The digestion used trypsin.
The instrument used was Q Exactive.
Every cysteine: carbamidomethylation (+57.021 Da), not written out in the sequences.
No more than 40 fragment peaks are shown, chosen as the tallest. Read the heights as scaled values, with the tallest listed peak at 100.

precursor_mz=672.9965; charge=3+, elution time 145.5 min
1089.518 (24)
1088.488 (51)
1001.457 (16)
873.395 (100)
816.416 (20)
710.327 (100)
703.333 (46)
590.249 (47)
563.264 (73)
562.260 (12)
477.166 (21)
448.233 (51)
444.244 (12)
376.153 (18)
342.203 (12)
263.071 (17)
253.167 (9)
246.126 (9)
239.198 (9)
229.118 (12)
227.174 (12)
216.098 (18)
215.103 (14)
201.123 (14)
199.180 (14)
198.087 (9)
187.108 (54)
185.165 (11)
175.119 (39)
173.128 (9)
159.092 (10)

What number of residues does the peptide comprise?
The peptide is 16 residues long.

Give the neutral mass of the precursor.
2015.968 Da. Working: subtract the proton mass 1.00728 from the m/z, then multiply by 3.

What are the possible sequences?
DVM[+15.9949]DLLLLSQYFDCIR, probability 0.99

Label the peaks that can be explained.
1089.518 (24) ?
1088.488 (51) y8
1001.457 (16) y7
873.395 (100) y6
816.416 (20) b7
710.327 (100) y5
703.333 (46) b6
590.249 (47) b5
563.264 (73) y4
562.260 (12) ?
477.166 (21) b4
448.233 (51) y3
444.244 (12) ?
376.153 (18) M[+15.9949]DL internal
342.203 (12) DLL internal
263.071 (17) M[+15.9949]D internal
253.167 (9) ?
246.126 (9) ?
239.198 (9) ?
229.118 (12) DL internal
227.174 (12) LL internal
216.098 (18) SQ internal
215.103 (14) b2
201.123 (14) LS internal
199.180 (14) LL-CO internal
198.087 (9) SQ-H2O internal
187.108 (54) a2
185.165 (11) ?
175.119 (39) y1
173.128 (9) LS-CO internal
159.092 (10) ?

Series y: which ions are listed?
y1, y3, y4, y5, y6, y7 and y8.

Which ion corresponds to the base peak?
m/z 873.395 is labelled y6, which refers to the last 6 residues (YFDCIR), charge 1+.

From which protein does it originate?
Band 7 domain-containing protein (THAPSDRAFT_268160, B8BTC7, Thalassiosira pseudonana), residues 230 to 245.